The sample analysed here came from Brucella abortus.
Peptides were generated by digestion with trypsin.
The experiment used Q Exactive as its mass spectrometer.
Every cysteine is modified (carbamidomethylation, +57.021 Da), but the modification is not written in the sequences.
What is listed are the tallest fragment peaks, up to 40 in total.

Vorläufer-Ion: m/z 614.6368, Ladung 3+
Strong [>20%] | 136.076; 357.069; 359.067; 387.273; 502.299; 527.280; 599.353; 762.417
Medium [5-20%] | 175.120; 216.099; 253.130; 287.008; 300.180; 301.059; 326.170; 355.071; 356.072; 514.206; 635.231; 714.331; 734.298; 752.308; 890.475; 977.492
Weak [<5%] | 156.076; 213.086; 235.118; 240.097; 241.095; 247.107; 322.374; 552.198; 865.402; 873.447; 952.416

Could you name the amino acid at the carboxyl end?
Arginine [R].

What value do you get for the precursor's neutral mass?
It comes to 1840.889 Da, via (m/z − 1.00728) × 3.

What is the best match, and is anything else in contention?
SN(deam)GYETVLSQYPDLVR (prob. 85%)

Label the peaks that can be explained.
imm(Y): 136.076
y1: 175.120
internal PD: 213.086
internal SQ: 216.099
y5^2: 300.180
internal PDL: 326.170
y3: 387.273
y4: 502.299
b5: 552.198
y5: 599.353
b6-H2O: 635.231
b7-H2O: 734.298
b7: 752.308
y6: 762.417
b8: 865.402
y7-NH3: 873.447
y7: 890.475
b9: 952.416
y8: 977.492

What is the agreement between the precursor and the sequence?
Theory gives m/z 614.6354; the error is then +2.3 ppm.

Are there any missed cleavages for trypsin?
There are none.

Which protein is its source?
RbsB-2, ribose ABC transporter, periplasmic D-ribose-binding protein (rbsB-2, Q578Y0), residues 168 to 183.